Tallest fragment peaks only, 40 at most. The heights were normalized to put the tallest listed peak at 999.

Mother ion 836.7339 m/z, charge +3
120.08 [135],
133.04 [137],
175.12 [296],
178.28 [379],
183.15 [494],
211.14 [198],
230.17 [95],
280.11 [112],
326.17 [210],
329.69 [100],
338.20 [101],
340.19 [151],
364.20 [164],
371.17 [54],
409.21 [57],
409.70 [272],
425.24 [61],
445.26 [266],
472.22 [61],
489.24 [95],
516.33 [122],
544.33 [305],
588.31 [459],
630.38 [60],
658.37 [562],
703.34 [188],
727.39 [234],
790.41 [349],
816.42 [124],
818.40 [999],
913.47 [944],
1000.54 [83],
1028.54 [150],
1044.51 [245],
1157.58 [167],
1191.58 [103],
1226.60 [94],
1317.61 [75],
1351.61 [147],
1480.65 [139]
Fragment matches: y1 +R at 175.12, y4 +QAD at 489.24, y5 +V at 588.31, y6 +D at 703.34, y7 +L at 816.42, y8 +P at 913.47, y9 +M at 1044.51, y10 +F at 1191.58, y11 +C[+57.0215] at 1351.61, y12 +E at 1480.65, b2 +[+229.1629]-TN at 445.26, b3 +V at 544.33, b4 +N at 658.37, b5 +C[+57.0215] at 818.40, b7 +PI at 1028.54, b8 +E at 1157.58, b9 +C[+57.0215] at 1317.61, y4-NH3 at 472.22, a3 at 516.33, a4 at 630.38, a5 at 790.41, a7 at 1000.54, internal PI-CO at 183.15, internal PI at 211.14, internal PLD at 326.17, internal PIE at 340.19, internal C[+57.0215]PI at 371.17, internal PLDV at 425.24, imm(F) at 120.08, imm(C(cam)) at 133.04, cleaved tag at 230.17
Top candidate: [+229.1629]-TNVNC[+57.0215]PIEC[+57.0215]FMPLDVQADR [firm]
Mods: a TMT 6/10/11-plex tag on the N-terminus, carbamidomethylation on C5 and carbamidomethylation on C9
Molecular formula: C103[13C]4H171N28[15N]O34S3
Error: -0.4 ppm
Backbone bonds with an ion: 14 of 18
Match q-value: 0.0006
Residues the ladder does not order: T1-N2, P6-I7, Q16-D18

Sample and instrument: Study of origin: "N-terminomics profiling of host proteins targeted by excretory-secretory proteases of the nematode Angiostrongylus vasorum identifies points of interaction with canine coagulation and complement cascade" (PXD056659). Species listed for the study: Canis lupus familiaris and Angiostrongylus vasorum. Sample conditions: material: serum; health: healthy; tmt channels: Angiostrongylus vasorum ESP-treated and PBS control, 5 dogs each; extract: post-polymer N-terminal peptides (TAILS). Protease: trypsin. Fragmentation was carried out by HCD, with Orbitrap Fusion Lumos as the instrument.